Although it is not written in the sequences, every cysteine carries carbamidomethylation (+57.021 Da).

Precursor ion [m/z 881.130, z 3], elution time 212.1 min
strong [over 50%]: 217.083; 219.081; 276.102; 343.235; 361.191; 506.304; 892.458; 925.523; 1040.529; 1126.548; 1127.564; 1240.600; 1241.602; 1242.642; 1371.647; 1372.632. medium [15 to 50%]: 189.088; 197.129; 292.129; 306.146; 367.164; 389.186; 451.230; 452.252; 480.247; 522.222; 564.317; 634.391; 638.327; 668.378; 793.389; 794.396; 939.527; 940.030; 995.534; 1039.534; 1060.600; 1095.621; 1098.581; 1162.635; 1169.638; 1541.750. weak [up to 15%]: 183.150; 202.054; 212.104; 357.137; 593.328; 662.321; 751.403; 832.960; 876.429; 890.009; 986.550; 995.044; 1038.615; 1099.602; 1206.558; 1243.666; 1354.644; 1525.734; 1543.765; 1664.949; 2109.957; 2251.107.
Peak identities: a(2) = 189.088 | b(2) = 217.083 | int(TGF) = 306.146 | y(3) = 343.235 | b(4)-H2O = 357.137 | y(4) = 506.304 | b(5) = 522.222 | y(5) = 634.391 | b(15)-H2O++ = 793.389 | y(14)++ = 832.960 | y(7) = 925.523 | y(16)++ = 940.030 | y(17)-H2O++ = 995.044 | y(17)-NH3++ = 995.534 | y(8) = 1038.615 | y(18)++ = 1060.600 | y(9) = 1095.621 | y(20)++ = 1162.635
Peptide: TDTGFLQTLGHN[Deamidated]LFGIYQKYPVK (0.65); alternatively TDTGFLQ[Deamidated]TLGHNLFGIYQKYPVK (0.20)
Species: Homo sapiens

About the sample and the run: Species sampled: Homo sapiens. Experimental condition: material: colon mucosa biopsy (sigmoid); clinical group: healthy control; method: nanoLC C18, Q Exactive Plus, positive DDA, label-free. Peptides were produced with trypsin as the protease. The peptide ions were fragmented by HCD.